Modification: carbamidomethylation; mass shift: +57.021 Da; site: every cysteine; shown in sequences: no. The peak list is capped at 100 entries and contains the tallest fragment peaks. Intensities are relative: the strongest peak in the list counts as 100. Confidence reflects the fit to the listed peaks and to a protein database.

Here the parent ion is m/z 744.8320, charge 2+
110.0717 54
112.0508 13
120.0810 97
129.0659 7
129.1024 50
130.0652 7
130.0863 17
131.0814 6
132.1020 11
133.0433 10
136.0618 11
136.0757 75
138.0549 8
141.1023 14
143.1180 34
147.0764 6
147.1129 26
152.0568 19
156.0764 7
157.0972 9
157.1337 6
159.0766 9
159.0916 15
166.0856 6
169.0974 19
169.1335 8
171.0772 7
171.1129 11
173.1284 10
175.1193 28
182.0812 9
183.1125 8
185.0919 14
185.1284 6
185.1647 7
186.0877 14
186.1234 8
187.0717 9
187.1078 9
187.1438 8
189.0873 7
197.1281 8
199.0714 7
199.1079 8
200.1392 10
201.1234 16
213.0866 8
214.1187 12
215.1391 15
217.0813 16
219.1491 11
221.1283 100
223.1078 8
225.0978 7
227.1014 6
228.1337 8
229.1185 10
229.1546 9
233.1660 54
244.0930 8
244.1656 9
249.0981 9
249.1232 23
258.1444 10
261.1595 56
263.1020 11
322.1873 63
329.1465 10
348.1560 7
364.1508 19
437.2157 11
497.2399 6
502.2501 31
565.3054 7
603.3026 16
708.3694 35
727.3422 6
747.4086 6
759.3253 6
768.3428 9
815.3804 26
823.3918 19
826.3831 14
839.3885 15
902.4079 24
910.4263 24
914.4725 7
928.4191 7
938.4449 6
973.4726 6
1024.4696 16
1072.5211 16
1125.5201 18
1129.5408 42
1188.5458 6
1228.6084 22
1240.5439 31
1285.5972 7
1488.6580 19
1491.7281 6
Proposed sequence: TFDTNSDGTIDFR
Confidence in the match: 99%
Precursor mass error: -2.3 ppm | Intensity explained: 30% | Order taken from the database: T1-F2, G8-I10
Fragment matches:
221.1283	a2
120.0810	Imm-F
322.1873	y2
708.3694	y6
1240.5439	y11
175.1193	y1
910.4263	y8
249.1232	b2
364.1508	b3
1488.6580	precursor
823.3918	y7
1125.5201	y10
1024.4696	y9
437.2157	y3

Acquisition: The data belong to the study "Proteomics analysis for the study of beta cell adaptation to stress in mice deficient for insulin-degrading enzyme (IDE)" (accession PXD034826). The sample is from Mus musculus. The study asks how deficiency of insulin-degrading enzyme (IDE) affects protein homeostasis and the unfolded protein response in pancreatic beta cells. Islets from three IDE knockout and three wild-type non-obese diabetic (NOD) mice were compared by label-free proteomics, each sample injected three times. Sample conditions: strain: NOD; material: pancreatic islets. Protein digestion was performed with trypsin. The experiment used timsTOF as its mass spectrometer. Note that fragments of known charge are reported as if singly charged.